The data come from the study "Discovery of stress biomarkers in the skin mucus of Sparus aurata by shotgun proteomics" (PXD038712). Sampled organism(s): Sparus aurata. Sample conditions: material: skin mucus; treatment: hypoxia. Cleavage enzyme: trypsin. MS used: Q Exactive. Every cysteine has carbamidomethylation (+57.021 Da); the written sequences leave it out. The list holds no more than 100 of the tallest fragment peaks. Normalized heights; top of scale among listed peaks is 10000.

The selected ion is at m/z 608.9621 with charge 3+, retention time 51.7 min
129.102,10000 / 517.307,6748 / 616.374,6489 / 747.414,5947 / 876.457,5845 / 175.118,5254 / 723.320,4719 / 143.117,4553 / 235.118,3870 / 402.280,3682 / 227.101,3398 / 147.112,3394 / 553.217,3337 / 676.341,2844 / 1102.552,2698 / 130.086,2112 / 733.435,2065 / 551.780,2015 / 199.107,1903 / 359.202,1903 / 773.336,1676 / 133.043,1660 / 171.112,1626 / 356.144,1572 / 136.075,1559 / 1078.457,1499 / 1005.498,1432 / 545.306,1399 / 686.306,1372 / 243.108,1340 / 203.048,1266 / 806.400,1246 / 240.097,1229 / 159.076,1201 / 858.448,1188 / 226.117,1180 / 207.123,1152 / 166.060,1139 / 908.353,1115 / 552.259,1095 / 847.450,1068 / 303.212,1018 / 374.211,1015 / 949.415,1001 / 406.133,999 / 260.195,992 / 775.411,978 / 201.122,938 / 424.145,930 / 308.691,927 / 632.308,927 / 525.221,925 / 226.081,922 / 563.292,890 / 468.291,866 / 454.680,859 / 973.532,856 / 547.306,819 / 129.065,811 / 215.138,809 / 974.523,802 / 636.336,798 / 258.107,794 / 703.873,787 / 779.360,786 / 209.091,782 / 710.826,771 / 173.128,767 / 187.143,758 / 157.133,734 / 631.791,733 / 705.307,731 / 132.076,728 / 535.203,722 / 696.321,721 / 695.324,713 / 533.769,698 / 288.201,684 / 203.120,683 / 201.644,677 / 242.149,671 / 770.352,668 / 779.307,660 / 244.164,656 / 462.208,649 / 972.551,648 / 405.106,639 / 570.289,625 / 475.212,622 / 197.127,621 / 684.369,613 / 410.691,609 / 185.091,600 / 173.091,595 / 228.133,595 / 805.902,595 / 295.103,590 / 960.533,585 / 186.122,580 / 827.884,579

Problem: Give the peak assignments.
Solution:
imm. C(cam): 133.043
a2: 143.117
int(SA): 159.076
b2: 171.112
y1: 175.118
int(PE-CO): 199.107
y3 2+: 201.644
int(PH-CO): 207.123
int(PE-H2O): 209.091
int(PE): 227.101
int(PH): 235.118
y2: 303.212
y5 2+: 308.691
int(PEE): 356.144
y6 2+: 374.211
y3: 402.280
b8 2+: 410.691
b9 2+: 475.212
y4: 517.307
y9 2+: 551.780
y14 3+: 552.259
int(PHSAC): 553.217
b6: 563.292
y5: 616.374
y10 2+: 631.791
a7: 695.324
b7-H2O: 705.307
y12 2+: 710.826
b7: 723.320
y6: 747.414
y13-H2O 2+: 770.352
y13 2+: 779.360
y14 2+: 827.884
y7-H2O: 858.448
y7: 876.457
b9: 949.415
y8: 1005.498
b10: 1078.457
y9: 1102.552

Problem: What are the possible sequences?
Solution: {"GLPHSACPEEMVDVKR": "very strong"}